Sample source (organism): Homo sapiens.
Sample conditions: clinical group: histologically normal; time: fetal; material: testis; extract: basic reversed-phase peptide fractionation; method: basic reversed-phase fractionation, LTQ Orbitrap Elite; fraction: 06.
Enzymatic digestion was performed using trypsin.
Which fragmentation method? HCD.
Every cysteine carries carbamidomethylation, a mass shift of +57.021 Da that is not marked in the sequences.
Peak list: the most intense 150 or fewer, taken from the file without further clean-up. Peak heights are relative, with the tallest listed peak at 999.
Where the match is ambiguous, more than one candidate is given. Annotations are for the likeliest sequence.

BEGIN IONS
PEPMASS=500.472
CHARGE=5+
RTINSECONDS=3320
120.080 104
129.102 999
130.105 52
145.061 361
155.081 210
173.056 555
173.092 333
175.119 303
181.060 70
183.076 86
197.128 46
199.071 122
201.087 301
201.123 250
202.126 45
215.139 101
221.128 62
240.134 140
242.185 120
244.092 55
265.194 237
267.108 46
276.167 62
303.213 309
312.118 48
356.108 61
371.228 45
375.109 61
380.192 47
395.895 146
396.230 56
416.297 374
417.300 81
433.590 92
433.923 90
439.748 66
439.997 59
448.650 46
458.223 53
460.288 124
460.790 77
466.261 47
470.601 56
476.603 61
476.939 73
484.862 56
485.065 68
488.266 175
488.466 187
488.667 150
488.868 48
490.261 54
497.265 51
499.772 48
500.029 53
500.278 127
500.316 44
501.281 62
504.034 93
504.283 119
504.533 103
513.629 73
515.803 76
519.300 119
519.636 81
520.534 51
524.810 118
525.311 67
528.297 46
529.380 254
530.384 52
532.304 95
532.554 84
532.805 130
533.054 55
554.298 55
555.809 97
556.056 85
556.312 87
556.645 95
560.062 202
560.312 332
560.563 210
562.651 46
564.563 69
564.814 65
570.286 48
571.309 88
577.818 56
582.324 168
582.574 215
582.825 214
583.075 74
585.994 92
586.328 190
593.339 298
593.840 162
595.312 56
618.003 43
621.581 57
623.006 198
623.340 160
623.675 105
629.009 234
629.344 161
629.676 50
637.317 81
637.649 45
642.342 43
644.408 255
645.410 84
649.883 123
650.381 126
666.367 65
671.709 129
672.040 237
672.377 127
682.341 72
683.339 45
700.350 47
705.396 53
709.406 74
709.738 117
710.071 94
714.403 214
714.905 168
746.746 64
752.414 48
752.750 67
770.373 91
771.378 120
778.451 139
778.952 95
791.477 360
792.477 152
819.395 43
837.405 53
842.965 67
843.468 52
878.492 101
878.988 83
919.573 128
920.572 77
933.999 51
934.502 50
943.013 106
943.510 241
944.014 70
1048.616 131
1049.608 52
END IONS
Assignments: 175.12 [y(1)], 303.21 [y(2)], 416.30 [y(3)], 529.38 [y(4)], 265.19 [y(4)^2], 644.41 [y(5)], 791.48 [y(6)], 919.57 [y(7)], 460.29 [y(7)^2], 1048.62 [y(8)], 524.81 [y(8)^2], 593.34 [y(9)^2], 395.90 [y(9)^3], 649.88 [y(10)^2], 433.59 [y(10)^3], 714.40 [y(11)^2], 476.60 [y(11)^3], 778.45 [y(12)^2], 519.30 [y(12)^3], 842.97 [y(13)^2], 878.49 [y(14)^2], 585.99 [y(14)^3], 943.01 [y(15)^2], 629.01 [y(15)^3], 671.71 [y(16)^3], 709.41 [y(17)^3], 752.41 [y(18)^3], 173.06 [b(1)], 244.09 [b(2)], 515.80 [y(8)-H2O^2], 705.40 [y(11)-H2O^2], 934.00 [y(15)-H2O^2], 145.06 [a(1)], 173.09 [internal AE-CO], 183.08 [internal AE-H2O], 201.09 [internal AE], 242.19 [internal LK], 267.11 [internal HE], 371.23 [internal ELK], 380.19 [internal ELH], 458.22 [internal KEAE], 504.28 [internal KFDL], 120.08 [imm. F], 396.23 [y(9)^3+i], 417.30 [y(3)+i], 433.92 [y(10)^3+i], 460.79 [y(7)^2+i], 476.94 [y(11)^3+i], 519.64 [y(12)^3+i], 525.31 [y(8)^2+i], 530.38 [y(4)+i], 586.33 [y(14)^3+i], 593.84 [y(9)^2+i], 629.34 [y(15)^3+i], 629.68 [y(15)^3+2i], 645.41 [y(5)+i], 650.38 [y(10)^2+i], 672.04 [y(16)^3+i], 672.38 [y(16)^3+2i], 709.74 [y(17)^3+i], 710.07 [y(17)^3+2i], 714.91 [y(11)^2+i], 752.75 [y(18)^3+i], 778.95 [y(12)^2+i], 792.48 [y(6)+i], 843.47 [y(13)^2+i], 878.99 [y(14)^2+i], 920.57 [y(7)+i], 934.50 [y(15)-H2O^2+i]
Best hit: [Carbamyl]-EAELKEAEKELHEKFDLLKR - 0.99
Molecular formula: C110H180N30O36
Theoretical neutral mass: 2497.3177 Da
Explained intensity: 54%
Source protein: Septin-11 (SEPTIN11, Q9NVA2)
Protein's organism: Homo sapiens
Residues whose order the peaks leave open: none